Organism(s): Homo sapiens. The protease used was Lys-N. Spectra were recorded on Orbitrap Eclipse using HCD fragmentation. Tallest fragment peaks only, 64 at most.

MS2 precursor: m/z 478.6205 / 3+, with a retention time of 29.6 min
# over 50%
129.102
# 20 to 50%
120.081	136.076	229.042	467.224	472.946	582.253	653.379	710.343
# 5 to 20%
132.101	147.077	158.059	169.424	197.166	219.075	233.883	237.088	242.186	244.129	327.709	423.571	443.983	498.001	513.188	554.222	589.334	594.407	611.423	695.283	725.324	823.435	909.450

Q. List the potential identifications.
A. {"KKLQLIKDYRE": "99%"}

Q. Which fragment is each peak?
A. b2 2+ 129.10, Imm-Y 136.08, internal KL 242.19, internal KD 244.13, y3 467.22, precursor-NH3 3+ 472.95, y4 582.25, y9 2+ 589.33, b5 611.42, y10 2+ 653.38, y5 710.34, y6 823.44

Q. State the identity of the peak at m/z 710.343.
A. Peak m/z 710.343 -> y5: the last 5 residues (KDYRE), charge 1+.

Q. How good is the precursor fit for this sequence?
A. The calculated value is m/z 478.6207, and the resulting error is -0.4 ppm.